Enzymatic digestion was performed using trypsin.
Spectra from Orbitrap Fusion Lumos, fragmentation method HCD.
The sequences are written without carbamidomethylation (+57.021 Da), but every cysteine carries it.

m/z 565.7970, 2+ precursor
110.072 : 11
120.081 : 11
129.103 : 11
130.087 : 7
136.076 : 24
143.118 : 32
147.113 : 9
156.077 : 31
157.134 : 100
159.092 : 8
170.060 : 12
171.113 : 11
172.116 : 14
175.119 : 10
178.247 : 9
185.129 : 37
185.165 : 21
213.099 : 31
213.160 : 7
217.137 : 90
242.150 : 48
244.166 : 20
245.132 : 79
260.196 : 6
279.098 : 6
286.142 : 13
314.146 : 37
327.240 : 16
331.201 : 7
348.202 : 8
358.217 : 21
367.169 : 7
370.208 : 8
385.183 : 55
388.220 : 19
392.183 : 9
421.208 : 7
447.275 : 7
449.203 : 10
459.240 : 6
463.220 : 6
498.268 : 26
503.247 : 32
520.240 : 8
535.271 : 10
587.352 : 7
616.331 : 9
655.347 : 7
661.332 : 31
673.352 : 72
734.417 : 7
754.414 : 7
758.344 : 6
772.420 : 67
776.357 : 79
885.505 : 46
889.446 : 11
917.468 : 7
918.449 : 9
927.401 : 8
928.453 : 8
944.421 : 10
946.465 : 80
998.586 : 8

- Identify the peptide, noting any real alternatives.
  ALGIDYIATGH
Estimated probability: 0.99

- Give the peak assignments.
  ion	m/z
Imm-H	110.072
Imm-Y	136.076
internal LG-CO	143.118
y1	156.077
a2	157.134
internal LG	171.113
b2	185.129
y2	213.099
b3	242.150
internal DY	279.098
internal GID	286.142
y3	314.146
y4-H2O	367.169
y4	385.183
internal IDY	392.183
internal GIDY	449.203
internal DYIA	463.220
y5	498.268
y6	661.332
y7-H2O	758.344
y7	776.357
y8	889.446
y9-H2O	928.453
y9	946.465

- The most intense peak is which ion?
  Peak m/z 157.134 -> a2: the first 2 residues (AL), charge 1+, minus CO.

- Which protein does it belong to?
  tRNA-specific 2-thiouridylase MnmA (mnmA, Q2RHY7), residues 113 to 123; the same sequence is also encoded elsewhere (other genes: 1).

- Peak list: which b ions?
  b2 and b3.

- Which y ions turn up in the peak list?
  y1, y2, y3, y4, y5, y6, y7, y8 and y9.